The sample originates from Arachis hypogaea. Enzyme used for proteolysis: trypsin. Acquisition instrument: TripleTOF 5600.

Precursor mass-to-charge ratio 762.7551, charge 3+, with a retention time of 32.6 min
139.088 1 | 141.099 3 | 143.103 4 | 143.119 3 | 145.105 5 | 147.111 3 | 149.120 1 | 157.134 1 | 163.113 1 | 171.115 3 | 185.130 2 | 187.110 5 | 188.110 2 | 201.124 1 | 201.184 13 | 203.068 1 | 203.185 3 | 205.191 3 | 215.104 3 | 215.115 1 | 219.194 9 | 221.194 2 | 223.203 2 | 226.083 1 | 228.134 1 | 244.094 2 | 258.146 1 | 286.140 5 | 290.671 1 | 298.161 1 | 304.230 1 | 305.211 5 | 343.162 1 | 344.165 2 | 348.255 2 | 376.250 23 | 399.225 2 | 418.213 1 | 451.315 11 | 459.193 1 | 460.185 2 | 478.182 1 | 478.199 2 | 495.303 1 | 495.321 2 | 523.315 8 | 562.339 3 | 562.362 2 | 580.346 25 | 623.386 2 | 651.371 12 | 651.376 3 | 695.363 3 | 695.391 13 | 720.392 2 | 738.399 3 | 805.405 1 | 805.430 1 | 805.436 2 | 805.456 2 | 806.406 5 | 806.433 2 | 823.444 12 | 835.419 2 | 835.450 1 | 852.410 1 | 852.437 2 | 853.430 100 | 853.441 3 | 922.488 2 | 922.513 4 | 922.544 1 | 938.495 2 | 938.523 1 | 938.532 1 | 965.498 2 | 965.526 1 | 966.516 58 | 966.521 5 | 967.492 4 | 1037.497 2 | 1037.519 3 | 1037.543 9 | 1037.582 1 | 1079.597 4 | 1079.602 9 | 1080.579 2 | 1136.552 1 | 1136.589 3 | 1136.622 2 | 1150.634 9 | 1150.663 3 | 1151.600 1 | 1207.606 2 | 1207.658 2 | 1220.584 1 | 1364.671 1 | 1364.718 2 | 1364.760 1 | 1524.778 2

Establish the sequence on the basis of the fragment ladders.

Precursor: m/z 762.7551; charge: 3+; neutral mass: 2285.243 Da.

y ladder (C-terminus first), start = water + proton (19.018):
y1 451.315: +432.297 = K(+304.21)
y3 695.391: +244.076 = a gap consistent with D + E, or M(+15.99) + P
y4 823.444: +128.053 = Q
y5 922.513: +99.069 = V
y6 1037.543: +115.030 = D
y7 1136.622: +99.079 = V
y8 1207.658: +71.036 = A
The whole peptide (MH+) lies 1078.59 above the last y ion, matching a gap, not read here

The b-ion series, read from the N-terminus, with a start of 1.007 (one proton):
b1 376.250: +375.243 = A with the terminal +304.21
b2 523.315: +147.065 = F
b3 580.346: +57.031 = G
b4 651.376: +71.030 = A
b5 738.399: +87.023 = S
b6 853.441: +115.042 = D
b7 966.521: +113.080 = L/I
b8 1079.602: +113.081 = L/I
b9 1150.634: +71.032 = A
b11 1364.718: +214.084 = a gap consistent with D + V

So far the sequence reads (+304.21)-AFGASDLLAVDVQ[244.076 Da]K(+304.21), with masses in place of the unread parts. L is written for L/I.

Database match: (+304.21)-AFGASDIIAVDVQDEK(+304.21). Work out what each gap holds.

244.076 = DE (calculated 244.070)
Total: 2285.236 Da calculated, 2285.243 Da from the precursor.

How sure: 0.99
Peaks accounted for: int. AVD at 286.14 | tag ion at 305.21 | int. DVQ at 343.16 | a1 at 348.26 | b1 at 376.25 | int. IAVD at 399.23 | y1 at 451.32 | a2 at 495.32 | b2 at 523.32 | b3-H2O at 562.34 | b3 at 580.35 | b4 at 651.38 | y3 at 695.39 | b5-H2O at 720.39 | b5 at 738.40 | y4-H2O at 805.44 | y4-NH3 at 806.41 | y4 at 823.44 | b6-H2O at 835.42 | b6 at 853.44 | y5 at 922.51 | a7 at 938.52 | b7 at 966.52 | y6 at 1037.54 | b8 at 1079.60 | y7 at 1136.62 | b9 at 1150.63 | y8 at 1207.66 | b11 at 1364.72